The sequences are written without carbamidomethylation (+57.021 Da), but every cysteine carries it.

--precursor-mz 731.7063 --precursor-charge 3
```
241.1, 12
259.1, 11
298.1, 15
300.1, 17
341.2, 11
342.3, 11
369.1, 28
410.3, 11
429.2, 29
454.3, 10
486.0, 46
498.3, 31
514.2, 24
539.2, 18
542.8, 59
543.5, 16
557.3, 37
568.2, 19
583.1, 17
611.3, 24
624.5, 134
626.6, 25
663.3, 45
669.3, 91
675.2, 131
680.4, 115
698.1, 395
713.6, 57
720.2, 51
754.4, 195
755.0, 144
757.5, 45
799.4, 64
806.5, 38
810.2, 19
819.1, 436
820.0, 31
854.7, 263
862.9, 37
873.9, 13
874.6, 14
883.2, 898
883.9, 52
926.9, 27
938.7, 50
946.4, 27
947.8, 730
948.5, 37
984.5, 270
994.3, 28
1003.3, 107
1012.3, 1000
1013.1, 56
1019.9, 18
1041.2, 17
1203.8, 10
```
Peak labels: 1012.3 = y19++ | 883.2 = y17++ | 947.8 = y18++ | 819.1 = y15++ | 698.1 = y13++ | 854.7 = y16++ | 754.4 = y14++ | 624.5 = y12++ | 675.2 = y19+++ | 680.4 = y6+ | 1003.3 = y19-H2O++ | 669.3 = y19-H2O+++ or b7-NH3+ | 799.4 = b8+ | 542.8 = y11++ | 757.5 = b15++ | 663.3 = y6-NH3+ | 557.3 = b6+ | 429.2 = b4+ | 946.4 = b9+ | 514.2 = y10++
Matches: {"GIEEGAELFYGGPGK(+8)PEGLEK(+8)": "very high, 99%"}
Mods: a heavy SILAC label on K15 and a heavy SILAC label on K21
Elemental formula: C86[13C]12H149N19[15N]4O33
Calculated monoisotopic mass: 2192.0972 Da
Precursor mass error: -0.1 ppm
Explained intensity: 79%
Source protein: Putative aldehyde dehydrogenase (SAV2122, Q99SD6)

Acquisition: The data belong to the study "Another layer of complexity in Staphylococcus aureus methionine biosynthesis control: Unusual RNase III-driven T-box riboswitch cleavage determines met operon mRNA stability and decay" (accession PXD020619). The material is from Staphylococcus aureus subsp. aureus str. Newman. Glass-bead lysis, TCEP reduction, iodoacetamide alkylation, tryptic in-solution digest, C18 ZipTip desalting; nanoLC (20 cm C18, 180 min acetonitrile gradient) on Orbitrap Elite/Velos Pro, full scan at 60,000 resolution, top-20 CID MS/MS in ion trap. Sample conditions: strain: Newman; material: cells; medium: chemically defined medium without methionine; treatment: methionine addition after methionine deprivation; dose: 10 mM methionine. Protease for the digest: trypsin. Fragment m/z values are accurate only to about 0.5.